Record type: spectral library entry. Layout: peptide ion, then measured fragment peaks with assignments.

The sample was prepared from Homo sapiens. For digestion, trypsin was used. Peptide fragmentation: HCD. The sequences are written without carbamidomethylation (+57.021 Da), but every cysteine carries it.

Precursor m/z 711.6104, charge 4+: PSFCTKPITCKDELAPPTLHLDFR
110.071|12% = immonium H
120.080|14% = immonium F
129.102|21%
133.043|6% = immonium C(cam)
136.075|5%
141.102|5%
147.113|5%
157.097|17% = a2
167.081|10% = b2-H2O
169.133|5%
171.076|5%
175.119|9% = y1
183.148|7%
185.092|20% = b2
207.112|7%
217.136|6%
230.149|5% = internal TK
234.089|6% = internal CT-CO
245.076|9% = internal DE
262.085|10% = internal CT
294.179|4% = internal PIT-H2O
296.159|10% = internal PPT
312.190|5% = internal PIT
314.149|9% = b3-H2O
322.187|100% = y2
332.158|10% = b3
344.181|18% = y5^2
358.159|7% = internal DEL
390.178|5% = internal CTK
405.173|5%
437.213|11% = y3
464.192|5% = a4
492.186|6% = b4
499.774|15% = y8^2
500.269|5%
548.299|59% = y9^2
550.297|17% = y4
583.811|5%
600.309|6%
606.961|5%
677.350|5%
687.356|27% = y5
718.336|7% = b12^2
718.829|5%
721.331|12% = b6
722.324|5%
727.347|8%
774.412|23%
775.404|9%
800.440|12% = y6
818.360|5%
831.839|6%
874.919|7% = b15^2
875.403|7%
901.486|12% = y7
902.471|5%
957.444|8%
998.538|38% = y8
999.522|17%
1028.482|12%
1058.470|5%
1095.566|41%
1095.688|5%
1166.603|10%
Confidence: 99%

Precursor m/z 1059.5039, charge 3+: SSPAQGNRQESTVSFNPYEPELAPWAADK
120.081|5% = immonium F
136.075|3% = immonium Y
147.113|4% = y1
204.086|3%
233.128|14% = internal PY-CO
261.123|14% = internal PY
297.155|10% = internal PAQ
333.176|8% = y3
349.151|4% = internal SFN
374.138|5%
390.167|33% = internal PYE
404.213|9% = y4
445.175|8%
504.209|5% = internal NPYE
526.251|3%
535.239|4%
544.241|3%
549.279|10% = y10^2
604.273|5%
613.281|8% = b12-H2O^2
619.295|11%
628.301|5%
654.305|4%
657.809|3%
662.814|4% = b13-H2O^2
671.814|5% = b13^2
687.345|49% = y6
697.314|3%
706.328|5% = b14-H2O^2
706.828|11% = b14-NH3^2
715.329|4% = b14^2
743.862|33% = y13^2
758.386|16% = y7
758.853|11%
759.366|13%
801.374|4%
828.377|5%
832.430|3%
836.880|7% = b16-H2O^2
845.882|12% = b16^2
871.453|9% = y8
894.415|4% = b17^2
953.942|4%
967.432|4% = b18-NH3^2
1000.495|3% = y9
1017.506|4%
1031.957|4% = b19-NH3^2
1054.160|4%
1055.487|4% = b10
1078.039|4%
1097.562|100% = y10
1142.514|4% = b11
1208.575|4% = y11-H2O
1226.609|15% = y11
1227.596|11%
1237.573|4%
1238.074|16%
1238.556|13%
1316.604|5% = y23-NH3^2
1342.619|12% = b13
1389.662|8% = y12
1486.710|29% = y13
1576.713|9% = b15
1690.754|13% = b16
Confidence: 99%

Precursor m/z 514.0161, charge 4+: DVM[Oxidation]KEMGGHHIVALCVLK
101.071|13%
102.055|12% = immonium E
104.053|13% = immonium M
110.071|100% = immonium H
120.081|50%
127.086|11%
129.066|10%
129.102|44% = y1-H2O
130.065|11%
130.086|19% = y1-NH3
131.118|13%
133.043|12% = immonium C(cam)
136.075|33%
143.117|5%
147.112|35% = y1
155.081|9%
159.092|19%
169.096|6%
173.092|16%
173.128|11%
175.119|23%
185.165|10%
187.107|77% = a2
199.180|38%
200.102|15%
201.086|9%
201.123|18%
215.102|18% = b2
215.139|8%
227.174|16%
234.123|13%
242.149|5%
249.099|5%
260.196|18% = y2
285.191|6%
301.187|5%
313.185|9%
362.137|6% = b3
462.248|16%
491.258|16%
519.294|15% = y4
526.815|5% = y9^2
528.743|9%
566.292|5%
569.746|21% = b10^2
577.269|12%
586.260|5%
602.361|29%
613.648|10% = y16^3
626.285|11% = b11^2
632.372|11% = y5
652.363|14% = y12^2
654.318|14%
665.356|14%
669.342|11%
703.419|20% = y6
714.342|27%
715.448|16%
717.880|6% = y13^2
764.425|13%
801.388|23%
802.491|22% = y7
827.426|11%
915.560|10% = y8
Confidence: 95%
Could also be: DVMKEM[Oxidation]GGHHIVALCVLK - 5%

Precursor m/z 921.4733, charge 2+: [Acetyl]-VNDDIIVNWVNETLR
114.091|25% = a1
120.081|7%
175.119|21% = y1
198.288|6%
200.140|7%
206.439|5%
210.123|5%
230.078|6% = internal ND
233.166|4%
238.118|24% = b2-H2O
239.102|18% = b2-NH3
242.150|8%
246.181|8%
256.130|18% = b2
259.181|31%
261.160|11%
271.177|7% = y2-NH3
287.175|56%
329.145|6%
345.103|8% = internal NDD
356.230|7%
357.213|11%
371.156|12% = b3
389.218|12%
389.251|7% = y3
400.198|7% = internal VNW
408.228|5%
434.243|93%
441.160|7%
451.145|10%
468.172|18% = b4-H2O
469.157|26% = b4-NH3
486.183|100% = b4
487.323|9%
518.292|6% = y4
547.327|22%
554.242|7%
571.273|21% = a5
581.254|9% = b5-H2O
582.240|7% = b5-NH3
599.267|38% = b5
632.334|13% = y5
634.389|7%
672.262|6%
675.383|9%
712.344|9% = b6
731.404|19% = y6
795.176|6%
900.448|6% = y7-NH3
917.482|30% = y7
982.738|5%
1014.482|5%
1031.525|80% = y8
1042.481|7%
1113.559|9% = y9-NH3
1130.593|94% = y9
1160.534|5%
1191.423|5%
1217.235|7%
1243.679|96% = y10
1266.550|7%
1356.732|13%
1365.657|5%
1471.763|11%
Confidence: 99%

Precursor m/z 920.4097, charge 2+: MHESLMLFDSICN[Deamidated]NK
110.071|13% = immonium H
120.081|3% = immonium F
129.102|14% = y1-H2O
130.086|3% = y1-NH3
133.043|4% = immonium C(cam)
147.113|7% = y1
166.061|17%
196.091|7%
221.104|4%
226.119|5%
241.112|17% = a2
244.129|7% = y2-NH3
252.080|24%
261.156|31% = y2
267.109|11% = internal HE
269.107|100% = b2
276.065|4% = internal CN[Deamidated]
298.140|3%
312.155|3% = internal ESL-H2O
330.166|4% = internal ESL
332.124|3% = internal FDS-H2O
332.164|4% = internal SLM
336.130|3% = internal HES-H2O
350.134|3% = internal FDS
354.141|4% = internal HES
359.157|3% = y3-NH3
376.183|13% = y3
380.138|7% = b3-H2O
382.137|5%
390.108|5% = internal CN[Deamidated]N
391.092|7%
398.149|46% = b3
443.196|3%
445.208|5%
461.205|3% = internal ESLM
463.219|3% = internal LFDS
467.171|10% = b4-H2O
467.224|4% = internal HESL
485.182|17% = b4
501.176|5%
507.228|3% = internal MLFD
518.202|3% = y4-H2O
519.187|10% = y4-NH3
536.213|35% = y4
552.261|4%
556.280|4%
570.270|8% = a5
580.255|16% = b5-H2O
598.266|17% = b5
649.298|8% = y5
653.308|3%
711.350|4%
729.307|18% = b6
736.329|18% = y6
842.391|9% = b7
851.357|13% = y7
998.426|14% = y8
1000.486|3%
1104.485|3% = b9
1111.510|11% = y9
1242.550|11% = y10
1355.638|4% = y11
1442.668|8% = y12
1571.709|8% = y13
Confidence: 95%

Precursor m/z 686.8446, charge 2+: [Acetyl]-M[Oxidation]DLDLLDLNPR
101.071|18%
102.055|18%
104.053|13% = immonium M
110.071|18%
120.081|90%
129.102|41%
130.065|10%
130.086|13%
136.075|47%
143.117|5%
147.113|21%
157.133|18%
158.092|5% = y1-NH3
159.077|4%
159.091|9%
162.057|4% = a1
173.128|20%
175.119|35% = y1
183.149|13%
185.128|5%
185.164|9%
186.087|5%
187.144|11%
190.053|100% = b1
191.118|12%
199.180|12%
201.123|38% = internal DL-CO
211.144|9%
215.139|5%
219.112|5%
226.118|5%
228.135|4% = internal LN
229.118|14% = internal DL
235.108|5%
242.150|9%
243.133|5%
249.159|6%
255.144|10% = y2-NH3
258.144|5%
272.172|31% = y2
274.123|5%
305.079|56% = b2
344.143|21% = internal DLD
361.026|9%
386.213|11% = y3
390.170|9% = a3
418.165|10% = b3
454.209|4%
457.231|4% = internal DLDL
499.300|27% = y4
533.192|23% = b4
534.316|9%
584.844|5%
614.324|37% = y5
664.345|10%
678.828|5%
727.408|32% = y6
840.499|21% = y7
886.417|5%
955.523|29% = y8
956.514|14%
957.483|9%
1068.585|5%
1183.620|16% = y10
Confidence: 99%